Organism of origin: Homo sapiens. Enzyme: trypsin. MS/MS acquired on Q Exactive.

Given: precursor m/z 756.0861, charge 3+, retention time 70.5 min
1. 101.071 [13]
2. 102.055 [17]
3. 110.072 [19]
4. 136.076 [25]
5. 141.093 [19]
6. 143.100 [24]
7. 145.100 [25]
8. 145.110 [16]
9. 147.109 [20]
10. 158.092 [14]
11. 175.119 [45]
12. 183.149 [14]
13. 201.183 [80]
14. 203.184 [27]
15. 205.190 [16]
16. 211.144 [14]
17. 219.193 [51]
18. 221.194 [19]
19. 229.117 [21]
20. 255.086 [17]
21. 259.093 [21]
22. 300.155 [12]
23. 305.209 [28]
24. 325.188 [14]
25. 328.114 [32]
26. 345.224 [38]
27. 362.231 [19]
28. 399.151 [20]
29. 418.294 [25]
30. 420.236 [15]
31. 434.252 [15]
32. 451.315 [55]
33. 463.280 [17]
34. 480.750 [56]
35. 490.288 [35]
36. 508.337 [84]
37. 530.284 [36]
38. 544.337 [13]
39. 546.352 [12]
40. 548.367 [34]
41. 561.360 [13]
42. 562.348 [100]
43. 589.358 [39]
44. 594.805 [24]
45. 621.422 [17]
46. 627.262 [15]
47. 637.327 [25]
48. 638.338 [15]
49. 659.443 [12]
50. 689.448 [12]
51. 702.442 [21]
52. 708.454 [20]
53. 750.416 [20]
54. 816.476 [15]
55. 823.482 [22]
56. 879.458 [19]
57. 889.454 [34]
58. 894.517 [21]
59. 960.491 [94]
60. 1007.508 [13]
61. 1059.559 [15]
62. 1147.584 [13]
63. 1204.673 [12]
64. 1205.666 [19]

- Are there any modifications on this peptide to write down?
  Yes. Reportable: an iTRAQ 8-plex tag on the N-terminus and an iTRAQ 8-plex tag on K17.

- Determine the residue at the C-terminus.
  Lysine, K.

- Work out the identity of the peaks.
  y1 451.315
y2 508.337
y3 621.422
y4 708.454
y5 823.482
y6 894.517
b1 362.231
b2 463.280
b3 562.348
b6 889.454
b7 960.491
b8 1059.559
b3-H2O 544.337
int AVE 300.155
int PDD 328.114
int PDDA 399.151
int PDDAVE 627.262
E immonium 102.055

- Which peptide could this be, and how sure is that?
  (itraq8)-GTVPDDAVEALADSLGK(itraq8)
Assignment confidence: 0.99
Apparently also in the isolation window: (itraq8)-GQVLNSDELQELYEGLR/3 at m/z 756.40, with y1 175.119, y3 345.224, b2 490.288, b3 589.358, y5 637.327, b4 702.442, y6 750.416, y7 879.458, y8 1007.508, b8 1147.584